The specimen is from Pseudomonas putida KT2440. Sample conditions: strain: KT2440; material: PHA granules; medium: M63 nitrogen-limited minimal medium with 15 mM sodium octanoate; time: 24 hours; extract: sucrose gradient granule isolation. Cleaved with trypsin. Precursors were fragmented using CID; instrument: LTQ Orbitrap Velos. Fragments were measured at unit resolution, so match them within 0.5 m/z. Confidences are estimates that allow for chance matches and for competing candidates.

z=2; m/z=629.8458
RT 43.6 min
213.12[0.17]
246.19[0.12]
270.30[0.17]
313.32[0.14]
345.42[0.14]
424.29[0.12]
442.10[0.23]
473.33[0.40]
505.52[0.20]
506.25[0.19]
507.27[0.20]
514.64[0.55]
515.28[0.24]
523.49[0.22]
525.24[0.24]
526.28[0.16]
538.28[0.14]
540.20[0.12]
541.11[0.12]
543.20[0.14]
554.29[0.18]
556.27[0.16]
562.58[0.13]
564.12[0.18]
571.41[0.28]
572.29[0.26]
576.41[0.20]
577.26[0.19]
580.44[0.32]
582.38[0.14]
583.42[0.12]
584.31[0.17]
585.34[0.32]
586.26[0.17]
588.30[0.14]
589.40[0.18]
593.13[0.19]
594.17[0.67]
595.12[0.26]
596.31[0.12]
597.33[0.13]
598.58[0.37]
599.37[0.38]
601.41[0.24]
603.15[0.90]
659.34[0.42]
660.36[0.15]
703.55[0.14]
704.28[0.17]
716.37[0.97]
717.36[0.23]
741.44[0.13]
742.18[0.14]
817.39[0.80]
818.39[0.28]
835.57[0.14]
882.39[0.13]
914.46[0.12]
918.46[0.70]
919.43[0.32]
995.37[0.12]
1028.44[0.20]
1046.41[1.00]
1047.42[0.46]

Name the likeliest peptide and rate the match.
VLGATTGWQVAR (prob. 99%)

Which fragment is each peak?
213.12 b2 | 246.19 y2 | 270.30 b3 | 424.29 b5-18 | 442.10 b5 | 473.33 y4 | 525.24 b6-18 | 543.20 b6 | 580.44 y11^2 | 582.38 b7-18 | 659.34 y5 | 660.36 y5 iso1 | 716.37 y6 | 717.36 y6 iso1 | 817.39 y7 | 818.39 y7 iso1 | 914.46 b9 | 918.46 y8 | 919.43 y8 iso1 | 1046.41 y10 | 1047.42 y10 iso1